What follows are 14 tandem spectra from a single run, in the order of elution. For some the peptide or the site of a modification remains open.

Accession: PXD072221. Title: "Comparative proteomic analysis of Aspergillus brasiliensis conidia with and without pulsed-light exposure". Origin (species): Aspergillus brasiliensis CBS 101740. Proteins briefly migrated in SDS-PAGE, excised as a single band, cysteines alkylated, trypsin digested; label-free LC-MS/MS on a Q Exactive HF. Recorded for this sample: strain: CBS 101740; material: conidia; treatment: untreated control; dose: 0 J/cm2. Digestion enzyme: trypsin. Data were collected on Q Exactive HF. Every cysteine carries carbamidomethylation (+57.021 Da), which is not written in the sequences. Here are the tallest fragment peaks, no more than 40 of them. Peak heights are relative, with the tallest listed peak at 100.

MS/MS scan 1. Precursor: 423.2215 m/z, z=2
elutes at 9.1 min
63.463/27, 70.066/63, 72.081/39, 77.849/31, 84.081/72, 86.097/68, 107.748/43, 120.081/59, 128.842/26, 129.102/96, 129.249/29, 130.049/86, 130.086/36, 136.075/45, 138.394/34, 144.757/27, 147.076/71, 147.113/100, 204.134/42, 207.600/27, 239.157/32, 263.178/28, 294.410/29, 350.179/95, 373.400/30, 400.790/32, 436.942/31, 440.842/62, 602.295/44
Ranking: unidentified

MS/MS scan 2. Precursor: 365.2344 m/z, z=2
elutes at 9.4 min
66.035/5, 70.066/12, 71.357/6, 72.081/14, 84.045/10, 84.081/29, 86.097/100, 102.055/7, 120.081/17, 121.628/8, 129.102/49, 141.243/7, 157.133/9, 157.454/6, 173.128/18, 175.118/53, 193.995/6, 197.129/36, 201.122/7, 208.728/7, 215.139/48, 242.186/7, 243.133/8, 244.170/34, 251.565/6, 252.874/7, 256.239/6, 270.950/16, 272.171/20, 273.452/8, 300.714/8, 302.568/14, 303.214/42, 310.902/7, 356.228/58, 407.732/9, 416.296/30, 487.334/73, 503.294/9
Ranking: not identified

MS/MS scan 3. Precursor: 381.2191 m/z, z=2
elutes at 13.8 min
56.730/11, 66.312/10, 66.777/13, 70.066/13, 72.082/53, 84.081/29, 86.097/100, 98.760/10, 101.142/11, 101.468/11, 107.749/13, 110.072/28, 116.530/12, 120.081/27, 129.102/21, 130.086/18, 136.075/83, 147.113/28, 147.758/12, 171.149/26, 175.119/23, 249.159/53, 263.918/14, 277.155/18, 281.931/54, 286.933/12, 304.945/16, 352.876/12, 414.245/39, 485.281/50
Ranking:
1. YLAPAAR [0.45]
2. something else [0.55]
Fragment assignments: 175.119 is y1; 414.245 is y4; 485.281 is y5; 277.155 is b2; 249.159 is a2; 70.066 is imm(P); 86.097 is imm(L/I); 136.075 is imm(Y)

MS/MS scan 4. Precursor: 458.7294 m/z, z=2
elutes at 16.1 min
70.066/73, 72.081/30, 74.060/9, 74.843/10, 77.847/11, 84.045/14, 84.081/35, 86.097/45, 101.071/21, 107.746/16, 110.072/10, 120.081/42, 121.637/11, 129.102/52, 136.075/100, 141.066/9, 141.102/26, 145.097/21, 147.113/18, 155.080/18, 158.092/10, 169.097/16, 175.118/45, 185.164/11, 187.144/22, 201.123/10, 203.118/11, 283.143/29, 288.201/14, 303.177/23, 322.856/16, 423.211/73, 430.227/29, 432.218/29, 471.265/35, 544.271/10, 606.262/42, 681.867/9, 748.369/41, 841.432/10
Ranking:
1. APGFNPGEK [0.90]
Fragment assignments: 147.113 is y1; 430.227 is y4; 544.271 is y5; 748.369 is y7; 423.211 is y8 2+; 169.097 is b2; 129.102 is y1-H2O; 141.102 is a2; 70.066 is imm(P); 84.045 is imm(E-H2O); 84.081 is imm(K-NH3); 120.081 is imm(F)

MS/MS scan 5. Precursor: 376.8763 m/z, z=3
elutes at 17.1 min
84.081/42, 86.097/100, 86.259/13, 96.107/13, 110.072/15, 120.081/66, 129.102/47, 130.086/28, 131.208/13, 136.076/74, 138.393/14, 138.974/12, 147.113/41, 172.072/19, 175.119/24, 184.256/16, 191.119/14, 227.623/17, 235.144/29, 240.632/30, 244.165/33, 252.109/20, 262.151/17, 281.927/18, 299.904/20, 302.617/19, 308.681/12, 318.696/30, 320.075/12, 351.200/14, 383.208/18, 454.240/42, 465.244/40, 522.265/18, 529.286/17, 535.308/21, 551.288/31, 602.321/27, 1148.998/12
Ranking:
1. APREPINGFK [0.95]
Fragment assignments: 147.113 is y1; 351.200 is y3; 465.244 is y4; 529.286 is y9 2+; 454.240 is b4; 227.623 is b4 2+; 551.288 is b5; 129.102 is y1-H2O; 130.086 is y1-NH3; 84.081 is imm(K-NH3); 86.097 is imm(L/I); 120.081 is imm(F)

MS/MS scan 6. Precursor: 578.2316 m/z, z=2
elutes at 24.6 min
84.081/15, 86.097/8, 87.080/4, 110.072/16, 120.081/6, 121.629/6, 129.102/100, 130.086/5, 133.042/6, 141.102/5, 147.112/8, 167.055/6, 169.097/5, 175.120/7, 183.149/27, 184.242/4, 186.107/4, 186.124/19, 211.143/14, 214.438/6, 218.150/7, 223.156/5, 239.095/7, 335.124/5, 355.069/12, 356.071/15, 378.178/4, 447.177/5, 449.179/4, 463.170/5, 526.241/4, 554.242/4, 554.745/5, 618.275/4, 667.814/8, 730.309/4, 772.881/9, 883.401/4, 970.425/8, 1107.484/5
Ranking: unidentified

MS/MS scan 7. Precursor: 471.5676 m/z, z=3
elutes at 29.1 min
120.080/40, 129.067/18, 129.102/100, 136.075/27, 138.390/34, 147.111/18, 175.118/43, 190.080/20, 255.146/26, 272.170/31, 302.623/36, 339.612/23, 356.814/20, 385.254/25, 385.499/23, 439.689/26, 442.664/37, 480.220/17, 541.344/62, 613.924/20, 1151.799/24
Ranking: unassigned

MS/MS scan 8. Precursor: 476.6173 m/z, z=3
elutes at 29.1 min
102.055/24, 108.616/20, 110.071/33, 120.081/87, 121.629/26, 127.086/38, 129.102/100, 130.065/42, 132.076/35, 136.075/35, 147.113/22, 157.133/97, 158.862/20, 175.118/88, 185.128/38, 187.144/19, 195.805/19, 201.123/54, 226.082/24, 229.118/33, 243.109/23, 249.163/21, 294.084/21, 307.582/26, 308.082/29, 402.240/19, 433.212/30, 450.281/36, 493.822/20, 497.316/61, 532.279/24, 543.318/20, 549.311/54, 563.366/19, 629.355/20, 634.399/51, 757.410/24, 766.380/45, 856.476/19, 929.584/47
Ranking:
1. GPSEKPVVALFKR [0.90]
Fragment assignments: 175.118 is y1; 450.281 is y3; 563.366 is y4; 634.399 is y5; 929.584 is y8; 127.086 is a2; 102.055 is imm(E); 120.081 is imm(F)

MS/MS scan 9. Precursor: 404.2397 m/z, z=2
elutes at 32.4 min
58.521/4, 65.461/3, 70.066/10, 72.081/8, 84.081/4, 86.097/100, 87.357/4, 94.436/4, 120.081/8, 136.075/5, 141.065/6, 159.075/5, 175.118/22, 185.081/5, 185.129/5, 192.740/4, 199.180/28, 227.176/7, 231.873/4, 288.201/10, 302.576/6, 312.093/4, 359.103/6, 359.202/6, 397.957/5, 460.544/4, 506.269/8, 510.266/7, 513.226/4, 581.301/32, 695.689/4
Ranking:
1. ILASFTR [0.25]
2. something else [0.75]
Fragment assignments: 175.118 is y1; 510.266 is y4; 581.301 is y5; 227.176 is b2; 199.180 is a2; 141.065 is int. AS-H2O; 159.075 is int. AS; 185.129 is int. LA; 86.097 is imm(L/I); 120.081 is imm(F)

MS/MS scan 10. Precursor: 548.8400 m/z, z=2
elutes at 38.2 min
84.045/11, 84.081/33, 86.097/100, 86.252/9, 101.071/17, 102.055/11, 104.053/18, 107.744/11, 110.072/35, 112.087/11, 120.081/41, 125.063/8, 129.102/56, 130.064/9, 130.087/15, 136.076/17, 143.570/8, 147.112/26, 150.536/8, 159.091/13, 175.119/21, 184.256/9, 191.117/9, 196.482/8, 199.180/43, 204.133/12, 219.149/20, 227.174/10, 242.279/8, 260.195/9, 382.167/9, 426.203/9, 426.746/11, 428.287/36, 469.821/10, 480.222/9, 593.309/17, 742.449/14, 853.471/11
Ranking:
1. IIQTNVPALK [0.90]
Fragment assignments: 147.112 is y1; 260.195 is y2; 428.287 is y4; 742.449 is y7; 227.174 is b2; 129.102 is y1-H2O; 130.087 is y1-NH3; 853.471 is y8-NH3; 426.746 is y8-H2O 2+; 199.180 is a2; 84.045 is imm(Q-NH3); 84.081 is imm(K-NH3); 86.097 is imm(L/I); 101.071 is imm(Q)

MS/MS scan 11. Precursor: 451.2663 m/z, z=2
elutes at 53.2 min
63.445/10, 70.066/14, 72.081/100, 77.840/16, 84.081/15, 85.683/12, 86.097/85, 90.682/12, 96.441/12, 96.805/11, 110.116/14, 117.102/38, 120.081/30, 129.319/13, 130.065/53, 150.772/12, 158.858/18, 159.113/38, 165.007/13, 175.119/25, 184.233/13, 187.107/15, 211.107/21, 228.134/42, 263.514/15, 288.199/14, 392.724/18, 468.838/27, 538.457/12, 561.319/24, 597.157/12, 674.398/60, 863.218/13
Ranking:
1. VQLSWLR [0.55]
2. something else [0.45]
Fragment assignments: 175.119 is y1; 288.199 is y2; 561.319 is y4; 674.398 is y5; 228.134 is b2; 392.724 is y6-H2O 2+; 211.107 is b2-NH3; 72.081 is imm(V); 86.097 is imm(L/I)

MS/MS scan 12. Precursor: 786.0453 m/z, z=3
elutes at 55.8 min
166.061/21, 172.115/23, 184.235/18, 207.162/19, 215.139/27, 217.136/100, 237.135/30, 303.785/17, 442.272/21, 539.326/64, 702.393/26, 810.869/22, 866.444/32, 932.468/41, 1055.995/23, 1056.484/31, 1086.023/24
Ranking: no peptide assigned

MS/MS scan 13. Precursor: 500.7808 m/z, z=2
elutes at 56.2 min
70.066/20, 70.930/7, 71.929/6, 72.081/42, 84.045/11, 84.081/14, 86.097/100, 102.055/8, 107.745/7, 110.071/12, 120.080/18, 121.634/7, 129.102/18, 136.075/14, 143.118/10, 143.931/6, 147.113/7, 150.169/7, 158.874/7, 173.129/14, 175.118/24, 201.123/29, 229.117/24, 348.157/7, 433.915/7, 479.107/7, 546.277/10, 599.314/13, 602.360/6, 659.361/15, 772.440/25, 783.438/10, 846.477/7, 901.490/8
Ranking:
1. VELLNAWR [0.85]
2. something else [0.15]
Fragment assignments: 175.118 is y1; 546.277 is y4; 659.361 is y5; 772.440 is y6; 901.490 is y7; 229.117 is b2; 201.123 is a2; 72.081 is imm(V); 84.045 is imm(E-H2O); 86.097 is imm(L/I); 102.055 is imm(E)

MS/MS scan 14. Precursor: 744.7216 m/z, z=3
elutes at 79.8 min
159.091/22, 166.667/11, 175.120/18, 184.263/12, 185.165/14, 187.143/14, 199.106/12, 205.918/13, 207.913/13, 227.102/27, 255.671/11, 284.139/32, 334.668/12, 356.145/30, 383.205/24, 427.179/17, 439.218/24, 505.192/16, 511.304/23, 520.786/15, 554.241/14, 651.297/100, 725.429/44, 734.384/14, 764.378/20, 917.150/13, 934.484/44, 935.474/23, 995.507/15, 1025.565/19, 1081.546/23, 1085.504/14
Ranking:
1. TLKPWVPEEAFGLLPDYEK [0.90]
Fragment assignments: 439.218 is y3; 554.241 is y4; 651.297 is y5; 764.378 is y6; 934.484 is y8; 1081.546 is y9; 725.429 is b6; 187.143 is a2; 199.106 is int. PE-CO; 227.102 is int. PE; 284.139 is int. PW; 356.145 is int. PEE; 383.205 is int. PWV; 427.179 is int. PEEA; 505.192 is int. PDYE; 159.091 is imm(W)